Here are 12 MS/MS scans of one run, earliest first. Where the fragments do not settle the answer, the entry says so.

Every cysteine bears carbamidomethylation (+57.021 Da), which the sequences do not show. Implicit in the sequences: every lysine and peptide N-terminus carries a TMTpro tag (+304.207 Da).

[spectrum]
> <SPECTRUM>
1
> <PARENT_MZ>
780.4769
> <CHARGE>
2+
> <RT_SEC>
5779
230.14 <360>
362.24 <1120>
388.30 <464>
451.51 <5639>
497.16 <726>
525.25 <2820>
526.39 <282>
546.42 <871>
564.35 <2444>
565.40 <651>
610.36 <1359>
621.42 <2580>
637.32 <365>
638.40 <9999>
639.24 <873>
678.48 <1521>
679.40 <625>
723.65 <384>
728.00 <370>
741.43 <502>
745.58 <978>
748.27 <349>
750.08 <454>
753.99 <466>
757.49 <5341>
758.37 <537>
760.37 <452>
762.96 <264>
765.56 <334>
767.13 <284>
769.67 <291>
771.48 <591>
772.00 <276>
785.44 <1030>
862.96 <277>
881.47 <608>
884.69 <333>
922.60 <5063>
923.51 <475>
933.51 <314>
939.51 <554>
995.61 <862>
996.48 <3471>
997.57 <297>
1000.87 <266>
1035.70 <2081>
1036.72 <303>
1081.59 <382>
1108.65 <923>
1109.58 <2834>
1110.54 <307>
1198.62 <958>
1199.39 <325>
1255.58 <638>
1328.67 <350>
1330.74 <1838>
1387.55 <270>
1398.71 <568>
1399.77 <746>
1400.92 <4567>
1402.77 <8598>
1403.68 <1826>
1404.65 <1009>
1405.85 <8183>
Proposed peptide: GYLFPGGLK (high)
Theoretical neutral mass: 1558.9368 Da
Precursor error: +1.5 ppm
Cleavages seen: 8 of 8
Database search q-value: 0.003
Protein: Rod outer segment membrane protein 1 (Rom1, P32958)
Protein's organism: Mus musculus
Cleavage: one end was not made by the enzyme
Interpreted peaks: b3 = 638.40 | y1 = 451.51 | a4 or y5-H2O = 757.49 | y6 = 922.60 | b7 = 996.48 | b8 = 1109.58 | b2 = 525.25 | y3 = 621.42 | y2 = 564.35 | y7 = 1035.70 | y4 = 678.48 | a3 = 610.36 | b1 = 362.24 | b4 = 785.44 | y8 = 1198.62 | b3 13C = 639.24 | y2-H2O = 546.42 | y2 13C = 565.40 | y4 13C = 679.40 | p-H2O²⁺ = 771.48 | b6 = 939.51 | y6 13C = 923.51 | y5²⁺ = 388.30 | a8 = 1081.59 | b8 13C = 1110.54 | y7 13C = 1036.72 | b7 13C = 997.57 | b2 13C = 526.39

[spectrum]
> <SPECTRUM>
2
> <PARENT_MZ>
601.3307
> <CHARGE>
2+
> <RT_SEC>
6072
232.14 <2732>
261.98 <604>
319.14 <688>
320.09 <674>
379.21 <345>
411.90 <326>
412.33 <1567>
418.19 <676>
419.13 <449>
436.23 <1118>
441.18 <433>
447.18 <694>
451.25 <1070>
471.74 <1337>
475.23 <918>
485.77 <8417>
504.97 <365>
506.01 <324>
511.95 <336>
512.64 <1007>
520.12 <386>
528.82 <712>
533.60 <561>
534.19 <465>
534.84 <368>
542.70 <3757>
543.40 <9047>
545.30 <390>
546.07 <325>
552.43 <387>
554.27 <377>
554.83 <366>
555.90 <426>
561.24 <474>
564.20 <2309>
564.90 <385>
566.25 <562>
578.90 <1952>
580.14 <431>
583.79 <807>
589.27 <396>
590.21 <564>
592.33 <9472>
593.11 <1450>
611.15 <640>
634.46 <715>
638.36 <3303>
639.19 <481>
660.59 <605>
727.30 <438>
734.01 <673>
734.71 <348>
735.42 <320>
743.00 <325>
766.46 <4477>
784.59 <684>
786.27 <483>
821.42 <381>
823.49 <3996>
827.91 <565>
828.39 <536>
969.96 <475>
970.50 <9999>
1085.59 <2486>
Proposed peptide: GLYQGFNV (high)
Theoretical neutral mass: 1200.6464 Da
Precursor error: +0.4 ppm
Cleavages seen: 5 of 7
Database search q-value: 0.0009
Protein: ADP/ATP translocase 2 (Slc25a5, P51881)
Protein's organism: Mus musculus
Cleavage: one end was not made by the enzyme
Interpreted peaks: b6 = 970.50 | p-H2O²⁺ = 592.33 | b4 = 766.46 | b5 = 823.49 | b3 = 638.36 | y2 = 232.14 | y5 = 564.20 | y4 = 436.23 | b2 = 475.23 | y4-H2O = 418.19 | b3 13C = 639.19 | y6 = 727.30 | y3 = 379.21

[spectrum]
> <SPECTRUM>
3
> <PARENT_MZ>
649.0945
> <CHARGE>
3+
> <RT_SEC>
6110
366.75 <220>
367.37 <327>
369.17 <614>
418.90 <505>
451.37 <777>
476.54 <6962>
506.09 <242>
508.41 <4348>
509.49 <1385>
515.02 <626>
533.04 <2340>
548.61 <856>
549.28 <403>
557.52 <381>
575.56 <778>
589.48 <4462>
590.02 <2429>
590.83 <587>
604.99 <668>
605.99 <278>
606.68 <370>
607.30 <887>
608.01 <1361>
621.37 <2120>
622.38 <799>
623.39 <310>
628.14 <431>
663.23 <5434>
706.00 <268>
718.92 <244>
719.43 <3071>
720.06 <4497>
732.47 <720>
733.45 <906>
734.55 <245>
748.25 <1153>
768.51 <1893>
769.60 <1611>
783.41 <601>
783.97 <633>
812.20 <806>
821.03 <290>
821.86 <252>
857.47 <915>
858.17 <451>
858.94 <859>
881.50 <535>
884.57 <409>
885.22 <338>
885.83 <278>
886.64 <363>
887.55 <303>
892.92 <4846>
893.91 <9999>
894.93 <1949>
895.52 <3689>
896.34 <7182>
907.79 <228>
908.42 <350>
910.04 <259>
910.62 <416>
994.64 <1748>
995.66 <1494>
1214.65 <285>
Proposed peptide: KVDLLFLGK (high)
Theoretical neutral mass: 1944.2594 Da
Precursor error: +1.2 ppm
Cleavages seen: 8 of 8
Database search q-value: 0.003
Cleavage: one end was not made by the enzyme
Interpreted peaks: b3²⁺ = 476.54 | b6²⁺ = 663.23 | b5²⁺ = 589.48 | y2 = 508.41 | b7²⁺ = 719.43 | b4²⁺ = 533.04 | y3 = 621.37 | y4 = 768.51 | y6 = 994.64 | y2 13C = 509.49 | b8²⁺ = 748.25 | y3 13C = 622.38 | y1 = 451.37 | y8²⁺ = 604.99 | y5 = 881.50 | b2²⁺ = 418.90

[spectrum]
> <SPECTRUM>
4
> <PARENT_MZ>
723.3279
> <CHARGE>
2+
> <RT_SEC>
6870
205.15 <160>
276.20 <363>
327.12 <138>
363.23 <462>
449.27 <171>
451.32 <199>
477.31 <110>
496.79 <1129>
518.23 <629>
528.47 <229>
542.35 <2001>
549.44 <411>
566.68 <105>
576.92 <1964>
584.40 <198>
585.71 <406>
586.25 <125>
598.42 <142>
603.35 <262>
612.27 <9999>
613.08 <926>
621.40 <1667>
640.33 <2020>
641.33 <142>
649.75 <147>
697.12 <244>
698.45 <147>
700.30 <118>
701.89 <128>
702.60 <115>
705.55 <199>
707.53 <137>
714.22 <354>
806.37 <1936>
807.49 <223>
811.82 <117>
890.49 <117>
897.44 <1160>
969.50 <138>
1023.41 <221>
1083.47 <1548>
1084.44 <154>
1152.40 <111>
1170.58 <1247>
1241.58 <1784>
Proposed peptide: GDYPCWSAW (high)
Theoretical neutral mass: 1444.6406 Da
Precursor error: +0.4 ppm
Cleavages seen: 6 of 8
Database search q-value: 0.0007
Protein: Beta-crystallin A2 (Cryba2, Q9JJV1)
Protein's organism: Mus musculus
Cleavage: one end was not made by the enzyme
Interpreted peaks: a3 = 612.27 | b3 = 640.33 | y6 = 806.37 | b8 = 1241.58 | b6 = 1083.47 | b7 = 1170.58 | b5 = 897.44 | y3 = 363.23 | y4 = 549.44 | y2 = 276.20 | p-H2O²⁺ = 714.22 | y6 13C = 807.49 | y1 = 205.15 | b3 13C = 641.33 | b2 = 477.31

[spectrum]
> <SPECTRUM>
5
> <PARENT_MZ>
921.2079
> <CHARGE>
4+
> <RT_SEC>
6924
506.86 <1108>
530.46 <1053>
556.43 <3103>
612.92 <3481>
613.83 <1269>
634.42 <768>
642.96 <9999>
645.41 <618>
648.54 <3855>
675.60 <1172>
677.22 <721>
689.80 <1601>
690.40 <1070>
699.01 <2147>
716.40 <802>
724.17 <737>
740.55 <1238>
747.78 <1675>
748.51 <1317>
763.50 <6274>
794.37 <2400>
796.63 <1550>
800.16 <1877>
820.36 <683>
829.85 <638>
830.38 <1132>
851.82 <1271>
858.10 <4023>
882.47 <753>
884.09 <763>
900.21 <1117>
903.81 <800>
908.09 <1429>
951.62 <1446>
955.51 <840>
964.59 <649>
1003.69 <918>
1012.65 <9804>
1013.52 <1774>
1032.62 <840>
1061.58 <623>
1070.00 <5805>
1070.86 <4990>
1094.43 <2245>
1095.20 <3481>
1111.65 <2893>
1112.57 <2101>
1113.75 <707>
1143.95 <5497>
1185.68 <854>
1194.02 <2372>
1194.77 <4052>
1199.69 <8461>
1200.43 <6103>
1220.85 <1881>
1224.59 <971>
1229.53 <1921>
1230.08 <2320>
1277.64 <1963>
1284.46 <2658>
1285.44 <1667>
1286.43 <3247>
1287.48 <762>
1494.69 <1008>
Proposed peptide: VCEDFGVIATFDPKPIPGNWNGAGCHTN (fairly high)
Theoretical neutral mass: 3680.8001 Da
Precursor error: +0.6 ppm
Cleavages seen: 10 of 27
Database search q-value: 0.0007
Protein: Glutamine synthetase (Glul, P15105)
Protein's organism: Mus musculus
Cleavage: one end was not made by the enzyme
Interpreted peaks: y12²⁺ = 642.96 | b6 or y16²⁺ = 1012.65 | b16²⁺ = 1199.69 | y17²⁺ = 1070.00 | y18²⁺ = 1143.95 | y21³⁺ = 858.10 | b9²⁺ = 648.54 | y21²⁺ = 1286.43 | b7 = 1111.65 | y12 = 1284.46 | y19²⁺ = 1194.02 | y20²⁺ = 1230.08 | b7 13C = 1112.57 | y20-H2O²⁺ = 1220.85 | y14²⁺ = 747.78 | y12 13C = 1285.44 | y19³⁺ = 796.63 | y16³⁺ or b3-H2O = 675.60 | y8 = 830.38 | y14 = 1494.69 | b8 = 1224.59 | y16-H2O²⁺ = 1003.69 | b5 = 955.51 | y7 = 716.40 | y20³⁺ = 820.36

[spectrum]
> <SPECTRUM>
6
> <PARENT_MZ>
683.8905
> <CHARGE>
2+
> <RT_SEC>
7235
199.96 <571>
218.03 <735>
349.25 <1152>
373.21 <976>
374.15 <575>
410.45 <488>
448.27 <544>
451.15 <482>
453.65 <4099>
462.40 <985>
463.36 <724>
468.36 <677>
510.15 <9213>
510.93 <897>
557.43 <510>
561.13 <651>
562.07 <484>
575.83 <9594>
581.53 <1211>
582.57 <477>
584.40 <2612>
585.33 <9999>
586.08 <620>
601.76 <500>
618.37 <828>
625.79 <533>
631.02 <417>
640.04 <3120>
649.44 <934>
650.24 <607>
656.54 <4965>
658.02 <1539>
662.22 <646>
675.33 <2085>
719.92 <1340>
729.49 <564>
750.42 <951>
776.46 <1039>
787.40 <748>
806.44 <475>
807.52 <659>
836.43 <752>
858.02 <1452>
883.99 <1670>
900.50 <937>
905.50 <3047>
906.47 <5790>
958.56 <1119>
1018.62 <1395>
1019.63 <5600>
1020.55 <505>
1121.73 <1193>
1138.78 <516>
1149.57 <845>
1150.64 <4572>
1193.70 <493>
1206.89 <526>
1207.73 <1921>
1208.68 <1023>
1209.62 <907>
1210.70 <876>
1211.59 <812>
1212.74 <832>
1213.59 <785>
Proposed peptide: YLGPAVLMQA (fairly high)
Theoretical neutral mass: 1365.7651 Da
Precursor error: +1.0 ppm
Cleavages seen: 7 of 9
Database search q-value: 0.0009
Protein: Succinate dehydrogenase [ubiquinone] iron-sulfur subunit, mitochondrial (Sdhb, Q9CQA3)
Protein's organism: Mus musculus
Cleavage: one end was not made by the enzyme
Interpreted peaks: b6 = 905.50 | b7 = 1018.62 | b2 = 581.53 | a8 = 1121.73 | y3 = 349.25 | y4 = 462.40 | b8 = 1149.57 | y2 = 218.03 | b1 = 468.36 | y7 = 729.49 | b2 13C = 582.57 | b5 = 806.44

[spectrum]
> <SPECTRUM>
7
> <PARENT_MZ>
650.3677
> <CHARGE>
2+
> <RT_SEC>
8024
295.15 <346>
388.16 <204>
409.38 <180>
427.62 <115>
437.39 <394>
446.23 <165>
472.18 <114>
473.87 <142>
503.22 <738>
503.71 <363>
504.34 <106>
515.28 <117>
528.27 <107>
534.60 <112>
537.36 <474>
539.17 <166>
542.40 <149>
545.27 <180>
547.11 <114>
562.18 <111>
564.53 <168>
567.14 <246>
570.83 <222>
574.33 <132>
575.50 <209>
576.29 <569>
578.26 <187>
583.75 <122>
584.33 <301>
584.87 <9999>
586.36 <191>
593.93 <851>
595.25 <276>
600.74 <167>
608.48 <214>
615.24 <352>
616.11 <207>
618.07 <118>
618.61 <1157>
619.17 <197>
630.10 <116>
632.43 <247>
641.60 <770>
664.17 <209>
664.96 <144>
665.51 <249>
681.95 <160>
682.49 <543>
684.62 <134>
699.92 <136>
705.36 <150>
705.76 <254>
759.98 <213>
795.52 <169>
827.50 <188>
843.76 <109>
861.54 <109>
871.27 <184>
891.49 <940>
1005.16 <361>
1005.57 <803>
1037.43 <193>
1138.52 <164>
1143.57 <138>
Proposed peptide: SLISWNYL (high)
Theoretical neutral mass: 1298.7195 Da
Precursor error: +1.0 ppm
Cleavages seen: 4 of 7
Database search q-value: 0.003
Protein: Microtubule-actin cross-linking factor 1, isoforms 1/2/3/4 (Macf1, Q9QXZ0)
Protein's organism: Mus musculus
Cleavage: one end was not made by the enzyme
Interpreted peaks: b3 = 618.61 | b5 = 891.49 | b6 = 1005.57 | y5 = 682.49 | y2 = 295.15 | y4 = 595.25 | y5-H2O = 664.17

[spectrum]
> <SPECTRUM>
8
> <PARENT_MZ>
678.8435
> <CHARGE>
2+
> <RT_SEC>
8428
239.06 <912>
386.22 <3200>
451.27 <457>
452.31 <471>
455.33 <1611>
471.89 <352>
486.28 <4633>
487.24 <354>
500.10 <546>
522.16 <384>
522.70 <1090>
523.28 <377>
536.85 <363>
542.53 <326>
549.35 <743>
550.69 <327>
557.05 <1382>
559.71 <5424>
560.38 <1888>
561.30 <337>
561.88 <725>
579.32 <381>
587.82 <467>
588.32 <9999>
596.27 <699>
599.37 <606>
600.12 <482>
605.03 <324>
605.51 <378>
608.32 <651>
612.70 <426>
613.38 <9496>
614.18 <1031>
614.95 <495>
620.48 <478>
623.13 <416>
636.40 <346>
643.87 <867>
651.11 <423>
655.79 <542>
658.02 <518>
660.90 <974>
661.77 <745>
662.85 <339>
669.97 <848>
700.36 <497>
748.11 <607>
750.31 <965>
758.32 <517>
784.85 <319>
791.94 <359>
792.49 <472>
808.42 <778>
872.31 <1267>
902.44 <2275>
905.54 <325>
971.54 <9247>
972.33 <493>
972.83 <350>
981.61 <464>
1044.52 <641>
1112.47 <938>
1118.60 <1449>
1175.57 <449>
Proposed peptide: FFTGDVFGY (high)
Theoretical neutral mass: 1355.6722 Da
Precursor error: +0.1 ppm
Cleavages seen: 6 of 8
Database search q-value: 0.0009
Protein: SUMO-activating enzyme subunit 1 (Sae1, Q9R1T2)
Protein's organism: Mus musculus
Cleavage: one end was not made by the enzyme
Interpreted peaks: b6 = 971.54 | y3 = 386.22 | b7 = 1118.60 | y2 = 239.06 | p-H2O²⁺ = 669.97 | b2 = 599.37 | y7 = 758.32 | b3 = 700.36 | b1 = 452.31 | b8 = 1175.57 | y8 = 905.54

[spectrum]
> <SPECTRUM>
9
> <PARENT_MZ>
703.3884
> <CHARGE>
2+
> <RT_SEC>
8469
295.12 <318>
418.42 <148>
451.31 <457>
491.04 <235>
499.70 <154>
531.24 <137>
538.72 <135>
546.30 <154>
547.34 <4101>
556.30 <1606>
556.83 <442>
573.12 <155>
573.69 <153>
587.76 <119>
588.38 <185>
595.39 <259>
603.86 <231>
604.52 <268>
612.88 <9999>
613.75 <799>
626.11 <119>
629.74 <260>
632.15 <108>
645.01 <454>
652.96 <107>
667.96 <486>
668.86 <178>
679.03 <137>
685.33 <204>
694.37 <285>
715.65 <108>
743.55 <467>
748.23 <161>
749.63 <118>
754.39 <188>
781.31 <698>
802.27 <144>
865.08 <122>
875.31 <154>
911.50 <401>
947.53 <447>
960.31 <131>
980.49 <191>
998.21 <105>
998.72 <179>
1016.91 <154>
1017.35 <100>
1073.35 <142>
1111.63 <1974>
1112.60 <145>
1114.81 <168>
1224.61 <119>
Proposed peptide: LWSGYSLLY (fairly high)
Theoretical neutral mass: 1404.7614 Da
Precursor error: +0.6 ppm
Cleavages seen: 3 of 8
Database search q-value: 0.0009
Protein: Collagen alpha-2(IV) chain (Col4a2, P08122)
Protein's organism: Mus musculus
Cleavage: one end was not made by the enzyme
Interpreted peaks: b7 = 1111.63 | b5 = 911.50 | y2 = 295.12 | p-H2O²⁺ = 694.37 | b2 = 604.52 | b7 13C = 1112.60

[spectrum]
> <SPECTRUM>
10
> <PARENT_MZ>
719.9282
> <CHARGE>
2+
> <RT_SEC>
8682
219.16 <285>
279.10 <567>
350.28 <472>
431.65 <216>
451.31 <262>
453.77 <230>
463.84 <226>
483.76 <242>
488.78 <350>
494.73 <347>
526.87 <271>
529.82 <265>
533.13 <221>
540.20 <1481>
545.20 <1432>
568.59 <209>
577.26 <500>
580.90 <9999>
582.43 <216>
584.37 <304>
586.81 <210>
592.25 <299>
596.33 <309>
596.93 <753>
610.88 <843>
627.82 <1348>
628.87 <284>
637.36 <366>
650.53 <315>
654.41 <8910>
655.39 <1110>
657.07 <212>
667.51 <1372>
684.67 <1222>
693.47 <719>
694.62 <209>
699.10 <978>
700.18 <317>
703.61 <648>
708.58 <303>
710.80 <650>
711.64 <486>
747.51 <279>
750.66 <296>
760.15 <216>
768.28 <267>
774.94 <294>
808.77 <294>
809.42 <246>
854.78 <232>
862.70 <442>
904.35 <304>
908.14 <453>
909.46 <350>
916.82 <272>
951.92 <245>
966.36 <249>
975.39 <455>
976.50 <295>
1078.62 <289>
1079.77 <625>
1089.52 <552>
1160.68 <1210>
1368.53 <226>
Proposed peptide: TLTEINIAFL (medium)
Interpreted peaks: b8 = 1160.68 | y2 = 279.10 | b7 = 1089.52 | y5 = 577.26 | y3 = 350.28 | a3 = 592.25

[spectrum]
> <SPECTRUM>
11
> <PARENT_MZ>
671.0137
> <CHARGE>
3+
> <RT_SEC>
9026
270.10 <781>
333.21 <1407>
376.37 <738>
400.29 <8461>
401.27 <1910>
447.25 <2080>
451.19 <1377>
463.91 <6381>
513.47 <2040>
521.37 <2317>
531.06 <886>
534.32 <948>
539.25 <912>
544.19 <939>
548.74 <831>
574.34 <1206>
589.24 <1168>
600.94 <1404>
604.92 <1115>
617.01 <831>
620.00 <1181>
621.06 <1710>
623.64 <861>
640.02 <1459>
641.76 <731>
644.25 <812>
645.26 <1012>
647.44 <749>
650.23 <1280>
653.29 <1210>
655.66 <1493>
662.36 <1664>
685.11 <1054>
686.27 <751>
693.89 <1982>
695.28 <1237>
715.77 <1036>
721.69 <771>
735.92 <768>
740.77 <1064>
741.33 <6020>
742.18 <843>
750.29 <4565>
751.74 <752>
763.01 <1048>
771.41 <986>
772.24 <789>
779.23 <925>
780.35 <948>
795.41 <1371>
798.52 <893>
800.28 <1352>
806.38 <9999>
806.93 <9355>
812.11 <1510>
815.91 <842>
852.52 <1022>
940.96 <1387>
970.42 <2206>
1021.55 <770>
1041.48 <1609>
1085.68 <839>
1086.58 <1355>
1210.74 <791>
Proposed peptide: AAFANFDPCSLLPGNL (fairly high)
Theoretical neutral mass: 2010.0205 Da
Precursor error: -0.6 ppm
Cleavages seen: 8 of 15
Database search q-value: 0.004
Protein: Carbonic anhydrase 2 (Ca2, P00920)
Protein's organism: Mus musculus
Cleavage: one end was not made by the enzyme
Interpreted peaks: b12²⁺ = 806.38 | y4 = 400.29 | b6²⁺ = 463.91 | b11²⁺ = 750.29 | y9 = 970.42 | b2 = 447.25 | y5 = 513.47 | y4 13C = 401.27 | b7 = 1041.48 | b9²⁺ = 650.23 | y7-H2O = 695.28 | b5 = 779.23 | y10 = 1085.68 | b4-H2O = 647.44 | b1 = 376.37

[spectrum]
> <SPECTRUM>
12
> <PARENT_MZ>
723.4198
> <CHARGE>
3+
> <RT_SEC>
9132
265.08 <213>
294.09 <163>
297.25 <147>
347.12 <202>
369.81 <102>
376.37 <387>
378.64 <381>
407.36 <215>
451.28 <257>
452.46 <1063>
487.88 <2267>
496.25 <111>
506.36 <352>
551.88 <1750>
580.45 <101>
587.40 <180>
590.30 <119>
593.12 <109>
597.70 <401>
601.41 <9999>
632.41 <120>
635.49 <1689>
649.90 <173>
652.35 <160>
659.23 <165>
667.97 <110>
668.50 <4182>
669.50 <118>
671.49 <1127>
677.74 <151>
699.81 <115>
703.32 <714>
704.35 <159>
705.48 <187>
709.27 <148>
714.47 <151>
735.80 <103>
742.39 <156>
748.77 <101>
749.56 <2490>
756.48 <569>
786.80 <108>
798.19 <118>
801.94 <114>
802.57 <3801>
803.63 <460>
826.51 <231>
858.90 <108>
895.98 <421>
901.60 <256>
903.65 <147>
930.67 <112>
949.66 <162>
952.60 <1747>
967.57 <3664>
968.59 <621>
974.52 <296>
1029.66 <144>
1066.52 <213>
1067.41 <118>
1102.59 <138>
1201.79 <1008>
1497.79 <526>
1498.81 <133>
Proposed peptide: APPSVFAQVPQAPPVLVF (high)
Theoretical neutral mass: 2167.2366 Da
Precursor error: +0.4 ppm
Cleavages seen: 9 of 17
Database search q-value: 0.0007
Protein: Aspartate aminotransferase, cytoplasmic (Got1, P05201)
Protein's organism: Mus musculus
Cleavage: one end was not made by the enzyme
Interpreted peaks: b9²⁺ = 601.41 | y9 = 967.57 | b12²⁺ = 749.56 | b7²⁺ = 487.88 | b8²⁺ = 551.88 | b16²⁺ = 952.60 | y6 = 671.49 | b6²⁺ = 452.46 | b9 = 1201.79 | y9 13C = 968.59 | b5 = 756.48 | b12 = 1497.79 | b15²⁺ = 895.98 | b1 = 376.37 | b7 = 974.52 | y10 = 1066.52 | y2 = 265.08 | b12 13C = 1498.81 | y10 13C = 1067.41

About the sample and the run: Species sampled: Mus musculus. Sample conditions: material: retina; mixed conditions: nine mouse strains at 4, 12 and 18 months, both sexes, plus pooled carrier channel. Protease for the digest: trypsin. Mass spectrometer: Orbitrap Eclipse. Fragmentation method: CID. Low-resolution MS/MS; allow 0.5 m/z on fragment masses.